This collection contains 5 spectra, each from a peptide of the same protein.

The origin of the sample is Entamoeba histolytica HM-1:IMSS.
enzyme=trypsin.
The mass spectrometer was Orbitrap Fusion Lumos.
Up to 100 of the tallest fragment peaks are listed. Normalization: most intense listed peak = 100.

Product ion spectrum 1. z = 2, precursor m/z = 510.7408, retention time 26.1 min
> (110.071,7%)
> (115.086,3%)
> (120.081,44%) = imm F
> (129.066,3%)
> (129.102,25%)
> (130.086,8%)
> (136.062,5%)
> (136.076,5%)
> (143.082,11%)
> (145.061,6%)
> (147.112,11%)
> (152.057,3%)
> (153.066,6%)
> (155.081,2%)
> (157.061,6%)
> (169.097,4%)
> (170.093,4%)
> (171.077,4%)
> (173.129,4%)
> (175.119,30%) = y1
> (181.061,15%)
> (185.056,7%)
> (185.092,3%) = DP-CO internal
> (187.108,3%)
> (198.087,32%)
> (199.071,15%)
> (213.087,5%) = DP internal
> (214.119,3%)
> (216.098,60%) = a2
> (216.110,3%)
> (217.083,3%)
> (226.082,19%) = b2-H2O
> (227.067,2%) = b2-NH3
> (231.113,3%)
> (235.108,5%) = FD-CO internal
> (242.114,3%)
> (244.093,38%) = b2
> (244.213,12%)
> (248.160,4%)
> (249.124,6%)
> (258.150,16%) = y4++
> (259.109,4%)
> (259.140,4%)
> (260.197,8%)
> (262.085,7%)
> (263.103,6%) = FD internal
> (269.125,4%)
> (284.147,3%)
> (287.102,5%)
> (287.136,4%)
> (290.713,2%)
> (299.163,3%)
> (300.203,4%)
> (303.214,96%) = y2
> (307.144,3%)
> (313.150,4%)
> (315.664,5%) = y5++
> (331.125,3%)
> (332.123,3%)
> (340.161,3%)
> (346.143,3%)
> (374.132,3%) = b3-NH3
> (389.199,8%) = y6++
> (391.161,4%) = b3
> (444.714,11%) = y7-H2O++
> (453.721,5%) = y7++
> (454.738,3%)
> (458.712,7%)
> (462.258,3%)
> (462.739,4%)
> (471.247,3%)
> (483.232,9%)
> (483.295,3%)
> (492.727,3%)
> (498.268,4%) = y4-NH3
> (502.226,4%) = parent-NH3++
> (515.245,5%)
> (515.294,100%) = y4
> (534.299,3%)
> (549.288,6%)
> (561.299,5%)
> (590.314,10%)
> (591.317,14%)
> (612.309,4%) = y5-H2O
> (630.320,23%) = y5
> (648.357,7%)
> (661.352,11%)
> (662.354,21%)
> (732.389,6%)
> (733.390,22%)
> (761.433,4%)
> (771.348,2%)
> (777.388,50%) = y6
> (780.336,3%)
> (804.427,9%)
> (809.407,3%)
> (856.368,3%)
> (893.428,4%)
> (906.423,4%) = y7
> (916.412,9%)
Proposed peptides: {"NEFDPDKR": 0.99}
Likely also present: GSAAAAGASDLK/2 at m/z 509.76, with b2 145.061, y1 147.112, y2 260.197, b4 287.136, y4 462.258, y6 590.314, y7 661.352, y8 732.389

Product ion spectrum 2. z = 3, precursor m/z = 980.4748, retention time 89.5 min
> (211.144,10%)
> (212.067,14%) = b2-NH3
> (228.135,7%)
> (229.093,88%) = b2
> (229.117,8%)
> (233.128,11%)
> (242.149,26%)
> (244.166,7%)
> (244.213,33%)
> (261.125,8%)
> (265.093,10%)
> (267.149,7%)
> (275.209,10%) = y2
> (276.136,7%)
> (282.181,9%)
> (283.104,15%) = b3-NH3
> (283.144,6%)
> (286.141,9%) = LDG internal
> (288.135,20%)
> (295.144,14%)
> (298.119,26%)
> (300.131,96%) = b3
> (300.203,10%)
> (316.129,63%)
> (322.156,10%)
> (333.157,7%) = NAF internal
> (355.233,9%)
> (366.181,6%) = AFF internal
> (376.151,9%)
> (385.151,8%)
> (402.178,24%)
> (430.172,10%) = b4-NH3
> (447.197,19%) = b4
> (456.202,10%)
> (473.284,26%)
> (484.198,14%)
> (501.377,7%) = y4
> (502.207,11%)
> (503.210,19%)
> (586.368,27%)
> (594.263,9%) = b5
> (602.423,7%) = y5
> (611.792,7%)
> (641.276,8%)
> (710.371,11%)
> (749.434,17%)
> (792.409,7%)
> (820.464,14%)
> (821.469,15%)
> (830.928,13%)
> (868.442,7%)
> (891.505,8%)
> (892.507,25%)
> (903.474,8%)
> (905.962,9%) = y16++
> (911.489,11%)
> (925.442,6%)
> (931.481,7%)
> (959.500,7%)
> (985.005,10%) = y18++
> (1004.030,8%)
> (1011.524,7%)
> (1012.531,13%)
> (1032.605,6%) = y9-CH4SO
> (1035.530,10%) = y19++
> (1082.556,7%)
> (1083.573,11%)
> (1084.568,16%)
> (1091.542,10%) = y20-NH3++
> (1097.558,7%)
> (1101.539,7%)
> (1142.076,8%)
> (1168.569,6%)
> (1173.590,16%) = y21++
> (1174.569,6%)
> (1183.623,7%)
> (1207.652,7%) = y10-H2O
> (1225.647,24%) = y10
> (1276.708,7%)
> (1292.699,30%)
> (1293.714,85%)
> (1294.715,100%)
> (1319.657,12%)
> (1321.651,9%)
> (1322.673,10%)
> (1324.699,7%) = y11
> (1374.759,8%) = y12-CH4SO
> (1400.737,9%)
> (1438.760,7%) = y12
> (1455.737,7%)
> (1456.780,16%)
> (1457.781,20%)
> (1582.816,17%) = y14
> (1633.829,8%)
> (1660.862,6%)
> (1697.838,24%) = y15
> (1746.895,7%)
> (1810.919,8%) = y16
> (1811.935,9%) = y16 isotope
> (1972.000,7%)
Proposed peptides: {"NNAFFFETSALDGSNVEEAFM[Oxidation]TLLKK": 0.99}

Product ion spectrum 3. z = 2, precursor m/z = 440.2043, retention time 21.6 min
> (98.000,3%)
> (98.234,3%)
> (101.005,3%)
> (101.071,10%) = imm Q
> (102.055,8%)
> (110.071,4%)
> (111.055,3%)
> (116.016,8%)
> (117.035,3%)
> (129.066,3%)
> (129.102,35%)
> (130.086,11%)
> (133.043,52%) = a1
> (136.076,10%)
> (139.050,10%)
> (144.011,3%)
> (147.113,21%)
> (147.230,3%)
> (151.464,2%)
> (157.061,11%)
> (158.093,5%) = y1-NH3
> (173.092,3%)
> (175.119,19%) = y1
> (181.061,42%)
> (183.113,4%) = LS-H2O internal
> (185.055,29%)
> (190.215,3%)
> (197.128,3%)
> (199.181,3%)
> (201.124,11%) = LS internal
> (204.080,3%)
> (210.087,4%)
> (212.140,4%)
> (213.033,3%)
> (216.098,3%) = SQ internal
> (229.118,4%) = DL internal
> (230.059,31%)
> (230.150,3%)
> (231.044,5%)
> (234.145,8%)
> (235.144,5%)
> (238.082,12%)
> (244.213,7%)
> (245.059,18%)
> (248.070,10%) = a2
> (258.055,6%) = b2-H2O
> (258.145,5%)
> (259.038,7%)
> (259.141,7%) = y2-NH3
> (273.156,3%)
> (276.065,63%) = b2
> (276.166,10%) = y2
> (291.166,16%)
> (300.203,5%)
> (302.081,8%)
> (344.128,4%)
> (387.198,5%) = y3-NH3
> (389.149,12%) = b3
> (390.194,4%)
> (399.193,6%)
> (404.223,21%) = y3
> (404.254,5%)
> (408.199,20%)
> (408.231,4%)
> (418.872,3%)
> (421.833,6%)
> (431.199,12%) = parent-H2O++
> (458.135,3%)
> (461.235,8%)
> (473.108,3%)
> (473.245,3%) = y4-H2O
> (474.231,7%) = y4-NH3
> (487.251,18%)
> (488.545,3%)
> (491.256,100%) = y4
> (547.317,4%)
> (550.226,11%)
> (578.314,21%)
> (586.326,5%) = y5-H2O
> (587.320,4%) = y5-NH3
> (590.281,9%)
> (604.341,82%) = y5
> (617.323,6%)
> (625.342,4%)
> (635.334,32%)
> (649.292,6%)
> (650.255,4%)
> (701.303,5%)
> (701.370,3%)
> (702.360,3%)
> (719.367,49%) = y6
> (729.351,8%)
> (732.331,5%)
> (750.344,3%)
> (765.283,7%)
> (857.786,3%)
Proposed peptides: {"C[Carbamidomethyl]DLSQTR": 0.99}

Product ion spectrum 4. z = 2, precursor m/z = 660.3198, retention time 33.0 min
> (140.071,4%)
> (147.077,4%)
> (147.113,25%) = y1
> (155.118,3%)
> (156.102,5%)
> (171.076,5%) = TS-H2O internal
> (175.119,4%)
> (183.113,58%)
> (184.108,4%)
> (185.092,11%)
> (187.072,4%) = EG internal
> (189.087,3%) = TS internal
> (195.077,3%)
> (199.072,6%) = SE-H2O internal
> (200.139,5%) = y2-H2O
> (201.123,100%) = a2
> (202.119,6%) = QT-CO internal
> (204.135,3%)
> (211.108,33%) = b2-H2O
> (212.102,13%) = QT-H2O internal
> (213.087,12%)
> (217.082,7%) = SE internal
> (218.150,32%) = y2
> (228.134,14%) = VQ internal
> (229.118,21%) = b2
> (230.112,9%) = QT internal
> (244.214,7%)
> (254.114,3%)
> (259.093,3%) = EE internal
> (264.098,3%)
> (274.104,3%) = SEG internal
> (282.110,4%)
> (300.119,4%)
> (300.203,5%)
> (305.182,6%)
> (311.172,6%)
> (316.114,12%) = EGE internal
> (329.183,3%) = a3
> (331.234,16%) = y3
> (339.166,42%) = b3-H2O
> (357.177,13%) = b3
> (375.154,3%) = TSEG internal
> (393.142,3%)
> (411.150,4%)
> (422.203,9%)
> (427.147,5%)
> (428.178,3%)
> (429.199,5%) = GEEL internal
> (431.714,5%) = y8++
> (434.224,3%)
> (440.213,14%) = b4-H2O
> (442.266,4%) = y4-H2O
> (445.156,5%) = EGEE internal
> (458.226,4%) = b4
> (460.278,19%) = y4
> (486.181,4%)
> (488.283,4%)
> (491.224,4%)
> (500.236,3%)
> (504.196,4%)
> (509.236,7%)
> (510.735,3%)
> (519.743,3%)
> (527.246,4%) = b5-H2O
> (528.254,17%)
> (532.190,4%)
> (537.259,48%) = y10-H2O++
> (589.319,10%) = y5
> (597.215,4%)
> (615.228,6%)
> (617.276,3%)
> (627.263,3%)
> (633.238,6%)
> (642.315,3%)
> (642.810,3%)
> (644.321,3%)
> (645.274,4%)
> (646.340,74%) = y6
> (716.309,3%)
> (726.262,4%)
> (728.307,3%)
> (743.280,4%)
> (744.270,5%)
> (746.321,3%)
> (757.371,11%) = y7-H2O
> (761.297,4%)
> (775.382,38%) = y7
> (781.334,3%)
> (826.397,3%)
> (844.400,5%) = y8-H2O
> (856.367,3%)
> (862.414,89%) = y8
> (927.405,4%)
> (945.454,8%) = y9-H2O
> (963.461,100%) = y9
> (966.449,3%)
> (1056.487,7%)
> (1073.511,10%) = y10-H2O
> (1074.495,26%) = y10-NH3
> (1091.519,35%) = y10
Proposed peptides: {"EVQTSEGEELAK": 0.99}

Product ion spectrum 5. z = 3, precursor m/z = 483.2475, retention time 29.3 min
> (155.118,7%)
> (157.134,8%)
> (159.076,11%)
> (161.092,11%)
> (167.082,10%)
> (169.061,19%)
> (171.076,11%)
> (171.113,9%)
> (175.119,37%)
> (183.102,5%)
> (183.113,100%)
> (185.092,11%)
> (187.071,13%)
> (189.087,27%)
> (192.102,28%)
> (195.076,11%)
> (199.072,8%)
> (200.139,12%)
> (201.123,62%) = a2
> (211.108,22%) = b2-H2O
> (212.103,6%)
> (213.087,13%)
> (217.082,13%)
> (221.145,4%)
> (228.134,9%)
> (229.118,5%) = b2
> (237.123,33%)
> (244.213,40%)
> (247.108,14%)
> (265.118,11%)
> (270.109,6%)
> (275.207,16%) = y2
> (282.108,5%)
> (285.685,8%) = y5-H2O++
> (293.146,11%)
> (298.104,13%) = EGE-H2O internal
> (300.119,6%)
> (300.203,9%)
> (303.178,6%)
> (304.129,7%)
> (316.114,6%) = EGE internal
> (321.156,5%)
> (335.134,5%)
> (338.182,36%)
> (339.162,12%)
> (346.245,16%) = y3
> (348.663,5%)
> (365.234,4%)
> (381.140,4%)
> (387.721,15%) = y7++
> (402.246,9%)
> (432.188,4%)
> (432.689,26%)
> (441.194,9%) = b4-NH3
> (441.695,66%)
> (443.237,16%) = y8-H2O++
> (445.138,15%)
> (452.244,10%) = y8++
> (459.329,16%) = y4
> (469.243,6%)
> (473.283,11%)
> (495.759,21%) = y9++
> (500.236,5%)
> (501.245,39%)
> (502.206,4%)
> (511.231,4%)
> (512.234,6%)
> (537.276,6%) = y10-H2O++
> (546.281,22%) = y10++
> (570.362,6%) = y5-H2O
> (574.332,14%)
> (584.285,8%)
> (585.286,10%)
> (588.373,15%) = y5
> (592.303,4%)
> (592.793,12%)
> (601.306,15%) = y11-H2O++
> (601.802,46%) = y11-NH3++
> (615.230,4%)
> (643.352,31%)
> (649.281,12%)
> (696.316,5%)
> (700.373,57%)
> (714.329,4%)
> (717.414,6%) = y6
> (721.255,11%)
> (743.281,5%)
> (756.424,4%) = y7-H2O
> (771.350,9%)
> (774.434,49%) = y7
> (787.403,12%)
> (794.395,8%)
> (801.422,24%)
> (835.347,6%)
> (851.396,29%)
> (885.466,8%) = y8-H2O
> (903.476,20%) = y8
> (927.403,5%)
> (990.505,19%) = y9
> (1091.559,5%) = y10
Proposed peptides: {"EVQTSEGEELAKK": 0.99}

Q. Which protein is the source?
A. Small GTPase Rab11B (EHI_107250, A0A8U0WPZ4).

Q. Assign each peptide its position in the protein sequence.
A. NEFDPDKR (33-40), CDLSQTR (125-131), EVQTSEGEELAK (132-143), EVQTSEGEELAKK (132-144), NNAFFFETSALDGSNVEEAFMTLLKK (145-170).

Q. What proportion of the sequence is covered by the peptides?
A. Covered: 54 of 211 residues = 26%.